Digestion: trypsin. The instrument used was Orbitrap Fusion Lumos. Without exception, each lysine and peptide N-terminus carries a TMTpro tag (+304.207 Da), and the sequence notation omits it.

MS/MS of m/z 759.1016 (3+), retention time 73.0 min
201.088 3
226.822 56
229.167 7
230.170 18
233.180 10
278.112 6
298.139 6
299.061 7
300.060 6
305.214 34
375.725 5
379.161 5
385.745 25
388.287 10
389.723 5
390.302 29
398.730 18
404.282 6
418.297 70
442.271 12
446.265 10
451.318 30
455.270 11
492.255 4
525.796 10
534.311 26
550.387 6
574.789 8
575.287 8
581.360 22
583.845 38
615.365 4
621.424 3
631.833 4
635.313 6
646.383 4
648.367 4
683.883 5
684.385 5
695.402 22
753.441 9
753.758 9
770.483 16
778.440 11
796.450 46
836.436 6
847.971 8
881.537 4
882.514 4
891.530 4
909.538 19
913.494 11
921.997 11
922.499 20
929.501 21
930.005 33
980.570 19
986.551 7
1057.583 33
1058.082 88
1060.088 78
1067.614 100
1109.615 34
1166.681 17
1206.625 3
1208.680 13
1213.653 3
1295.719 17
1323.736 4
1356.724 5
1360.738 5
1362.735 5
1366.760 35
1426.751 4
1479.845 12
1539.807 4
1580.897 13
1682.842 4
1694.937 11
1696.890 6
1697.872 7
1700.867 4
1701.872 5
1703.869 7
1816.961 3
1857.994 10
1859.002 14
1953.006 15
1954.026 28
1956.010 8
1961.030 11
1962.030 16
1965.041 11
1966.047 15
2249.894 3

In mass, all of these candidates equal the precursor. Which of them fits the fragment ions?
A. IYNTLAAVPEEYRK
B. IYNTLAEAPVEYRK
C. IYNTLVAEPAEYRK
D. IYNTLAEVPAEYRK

Candidate D: IYNTLAEVPAEYRK. Matches (b and y ions) = 19 for A, 22 for B, 19 for C and 25 for D.

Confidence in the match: firm
Explained peaks:
451.318  y1
770.483  y3
385.745  y3^2
1067.614  y6
534.311  y6^2
1166.681  y7
583.845  y7^2
1295.719  y8
648.367  y8^2
1366.760  y9
683.883  y9^2
1479.845  y10
1580.897  y11
1694.937  y12
847.971  y12^2
1857.994  y13
929.501  y13^2
418.297  b1
581.360  b2
695.402  b3
796.450  b4
909.538  b5
980.570  b6
1109.615  b7
1208.680  b8
525.796  y6-NH3^2
778.440  b4-H2O
891.530  b5-H2O
390.302  a1
881.537  a5
201.088  internal AE
278.112  internal YN
298.139  internal PAE
379.161  internal YNT
305.214  cleaved tag
684.385  y9^2 M+1
930.005  y13^2 M+1
1859.002  y13 M+1